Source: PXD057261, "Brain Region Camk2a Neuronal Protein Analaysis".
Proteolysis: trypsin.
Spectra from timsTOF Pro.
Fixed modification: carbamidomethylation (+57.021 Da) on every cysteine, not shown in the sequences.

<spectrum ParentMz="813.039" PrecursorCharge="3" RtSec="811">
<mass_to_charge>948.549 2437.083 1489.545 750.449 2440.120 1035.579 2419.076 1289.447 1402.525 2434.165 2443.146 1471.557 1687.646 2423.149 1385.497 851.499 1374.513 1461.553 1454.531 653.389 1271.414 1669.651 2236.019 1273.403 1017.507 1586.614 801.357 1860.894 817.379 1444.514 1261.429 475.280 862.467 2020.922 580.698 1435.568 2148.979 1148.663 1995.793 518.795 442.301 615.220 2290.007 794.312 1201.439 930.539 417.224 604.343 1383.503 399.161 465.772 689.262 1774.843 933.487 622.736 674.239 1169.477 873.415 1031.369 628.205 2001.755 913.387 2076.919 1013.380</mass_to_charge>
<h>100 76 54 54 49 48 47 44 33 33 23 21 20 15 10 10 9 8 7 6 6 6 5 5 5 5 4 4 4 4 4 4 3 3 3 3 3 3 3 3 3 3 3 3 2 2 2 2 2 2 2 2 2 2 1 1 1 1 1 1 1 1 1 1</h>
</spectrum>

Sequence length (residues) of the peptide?
Residue count: 22.

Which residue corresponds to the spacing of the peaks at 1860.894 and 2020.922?
Subtraction gives 160.028, which matches the residue mass of cysteine (C) with carbamidomethylation (160.031).

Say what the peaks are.
442.301 -> y4, 750.449 -> y7, 851.499 -> y8, 948.549 -> y9, 1035.579 -> y10, 1148.663 -> y11, 1860.894 -> y17, 2020.922 -> y18, 2148.979 -> y19, 2236.019 -> y20, 580.698 -> b10²⁺, 1402.525 -> b12, 1489.545 -> b13, 1687.646 -> b15, 1995.793 -> b18, 930.539 -> y9-H2O, 465.772 -> y9-H2O²⁺, 399.161 -> b4-H2O, 1271.414 -> b11-H2O, 1385.497 -> b12-NH3, 1374.513 -> a12, 1461.553 -> a13, 2437.083 -> p, 604.343 -> PPNPVV internal

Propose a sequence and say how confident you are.
SNSQCDSHDEEISPTPPNPVVK (0.99)

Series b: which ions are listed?
b10, b12, b13, b15 and b18.

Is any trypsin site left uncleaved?
None were missed.